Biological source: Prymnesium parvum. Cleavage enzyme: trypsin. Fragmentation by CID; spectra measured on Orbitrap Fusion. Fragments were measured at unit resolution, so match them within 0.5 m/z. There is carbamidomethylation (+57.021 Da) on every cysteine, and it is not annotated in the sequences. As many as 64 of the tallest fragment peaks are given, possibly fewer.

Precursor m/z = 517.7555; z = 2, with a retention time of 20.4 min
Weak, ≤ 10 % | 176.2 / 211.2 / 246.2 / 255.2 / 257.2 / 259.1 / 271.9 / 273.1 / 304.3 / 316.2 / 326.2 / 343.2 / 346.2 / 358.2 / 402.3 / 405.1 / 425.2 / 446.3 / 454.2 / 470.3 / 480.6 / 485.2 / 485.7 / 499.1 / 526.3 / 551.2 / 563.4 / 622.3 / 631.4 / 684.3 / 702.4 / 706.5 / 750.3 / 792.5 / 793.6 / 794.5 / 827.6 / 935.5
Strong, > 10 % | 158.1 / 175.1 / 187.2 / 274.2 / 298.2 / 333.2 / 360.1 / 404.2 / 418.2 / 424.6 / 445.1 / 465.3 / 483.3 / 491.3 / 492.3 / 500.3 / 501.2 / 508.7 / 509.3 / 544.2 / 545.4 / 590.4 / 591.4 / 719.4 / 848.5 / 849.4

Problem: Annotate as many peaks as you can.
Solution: [(491.3, "y5"), (175.1, "y1"), (508.7, "p-H2O^2"), (544.2, "b5"), (590.4, "y6"), (445.1, "b4"), (848.5, "y8"), (333.2, "y3"), (404.2, "y4"), (719.4, "y7"), (492.3, "y5 iso1"), (298.2, "b3-H2O"), (424.6, "y8^2"), (591.4, "y6 iso1"), (849.4, "y8 iso1"), (545.4, "b5 iso1"), (360.1, "y7^2"), (187.2, "b2"), (158.1, "y1-NH3"), (702.4, "b7"), (526.3, "b5-H2O"), (935.5, "y9"), (631.4, "b6"), (405.1, "y4 iso1"), (684.3, "b7-H2O")]

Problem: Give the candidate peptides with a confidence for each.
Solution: VSEEVSASAR 0.99

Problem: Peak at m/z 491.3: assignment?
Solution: Ion y5 is the peak at m/z 491.3: the last 5 residues (SASAR), charge 1+.

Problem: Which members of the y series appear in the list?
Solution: y1, y3, y4, y5, y6, y7, y8 and y9.

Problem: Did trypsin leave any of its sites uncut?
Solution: The peptide contains none.

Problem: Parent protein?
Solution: Methyl-accepting transducer domain-containing protein (AB1Y20_023553, A0AB34JGK6), residues 1074 to 1083.